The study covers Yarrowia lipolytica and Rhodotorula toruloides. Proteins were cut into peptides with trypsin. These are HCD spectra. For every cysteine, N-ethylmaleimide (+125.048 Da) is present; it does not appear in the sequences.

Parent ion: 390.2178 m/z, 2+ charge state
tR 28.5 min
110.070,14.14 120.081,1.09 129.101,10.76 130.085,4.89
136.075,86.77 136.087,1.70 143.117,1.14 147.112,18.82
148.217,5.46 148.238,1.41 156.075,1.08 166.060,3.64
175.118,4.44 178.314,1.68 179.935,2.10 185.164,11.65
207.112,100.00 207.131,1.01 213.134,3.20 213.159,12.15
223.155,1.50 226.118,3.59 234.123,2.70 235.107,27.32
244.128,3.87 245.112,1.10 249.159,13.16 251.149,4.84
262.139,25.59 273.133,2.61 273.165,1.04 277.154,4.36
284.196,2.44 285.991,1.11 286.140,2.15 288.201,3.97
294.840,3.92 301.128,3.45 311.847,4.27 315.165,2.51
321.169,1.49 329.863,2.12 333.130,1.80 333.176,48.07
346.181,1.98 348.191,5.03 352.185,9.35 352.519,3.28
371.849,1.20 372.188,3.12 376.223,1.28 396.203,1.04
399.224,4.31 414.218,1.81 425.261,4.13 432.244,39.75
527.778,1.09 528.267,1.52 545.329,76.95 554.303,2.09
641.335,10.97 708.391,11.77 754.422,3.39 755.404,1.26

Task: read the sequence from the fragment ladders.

A neutral mass of 778.421 Da follows from the precursor at m/z 390.2178 with charge 2+.

y series from the C-terminal end, starting value H2O + H+ (19.018):
y1 147.112: +128.094 = K
y2 262.139: +115.027 = D
y3 333.176: +71.037 = A
y4 432.244: +99.068 = V
y5 545.329: +113.085 = L/I
y6 708.391: +163.062 = Y
Final y -> MH+: 71.04 = A

Stepping through the b ions from the N-terminus, beginning from a proton (1.007):
b2 235.107: +234.100 = a gap (could be A + Y, or F + S, or H + P, in either order)
b3 348.191: +113.084 = L/I

Record: peptide AYLVADK, matched; mass 778.423 Da, calculated. Telling L from I takes more than these masses.

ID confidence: very strong
Peak assignments: a2 (207.112), immonium Y (136.075), y5 (545.329), y3 (333.176), y4 (432.244), b2 (235.107), y2 (262.139), y1 (147.112), internal YL-CO (249.159), internal LV (213.159), y6 (708.391), internal LV-CO (185.164), y1-H2O (129.101), b3 (348.191), y1-NH3 (130.085), internal YL (277.154), internal LVAD (399.224), y2-H2O (244.128), y3-H2O (315.165), internal LVA (284.196), internal VAD (286.140), internal YLV (376.223), y2-NH3 (245.112), y5++ (273.165)